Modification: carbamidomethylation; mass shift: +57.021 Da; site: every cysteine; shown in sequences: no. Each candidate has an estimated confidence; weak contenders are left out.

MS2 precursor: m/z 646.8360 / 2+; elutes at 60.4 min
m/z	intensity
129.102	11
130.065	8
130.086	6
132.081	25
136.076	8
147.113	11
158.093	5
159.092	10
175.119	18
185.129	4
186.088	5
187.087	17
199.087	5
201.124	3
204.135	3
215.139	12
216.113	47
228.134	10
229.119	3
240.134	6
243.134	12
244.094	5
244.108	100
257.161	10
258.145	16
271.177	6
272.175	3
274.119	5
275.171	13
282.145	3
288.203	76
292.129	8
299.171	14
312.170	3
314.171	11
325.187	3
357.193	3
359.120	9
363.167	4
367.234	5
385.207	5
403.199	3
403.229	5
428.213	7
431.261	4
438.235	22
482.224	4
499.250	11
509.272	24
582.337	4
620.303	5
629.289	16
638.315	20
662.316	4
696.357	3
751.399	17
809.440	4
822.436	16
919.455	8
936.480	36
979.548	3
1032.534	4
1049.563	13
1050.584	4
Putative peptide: GWINALEAYQK, probability 0.99
Elemental formula: C60H89N15O17; Error: +1.1 ppm; Matched intensity: 65%; Backbone bonds with an ion: 9 of 10; From protein: Cytosolic non-specific dipeptidase (CNDP2, Q96KP4); Position in protein: 139-149; Protein's organism: Homo sapiens; Residues whose order the peaks leave open: G1-W2
Assigned peaks: 129.102 = y1-H2O | 130.086 = y1-NH3 | 136.076 = Y immonium | 147.113 = y1 | 158.093 = int(NA-CO) | 159.092 = W immonium | 185.129 = int(AL) | 186.088 = int(NA) | 215.139 = int(LE-CO) | 216.113 = a2 | 228.134 = int(IN) | 243.134 = int(LE) | 244.108 = b2 | 257.161 = y2-H2O | 258.145 = y2-NH3 | 275.171 = y2 | 292.129 = int(YQ) | 299.171 = int(INA) | 314.171 = int(ALE) | 357.193 = b3 | 363.167 = int(AYQ) | 385.207 = int(ALEA) | 428.213 = int(NALE) | 438.235 = y3 | 509.272 = y4 | 620.303 = y5-H2O | 638.315 = y5 | 751.399 = y6 | 822.436 = y7 | 919.455 = y8-NH3 | 936.480 = y8 | 1032.534 = y9-NH3 | 1049.563 = y9

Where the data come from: Sample species: Homo sapiens. Experimental condition: clinical group: histologically normal; time: adult; material: CD4+ T cells; extract: basic reversed-phase peptide fractionation; method: basic reversed-phase fractionation, LTQ Orbitrap Elite; fraction: 19. Precursor fragmentation: HCD.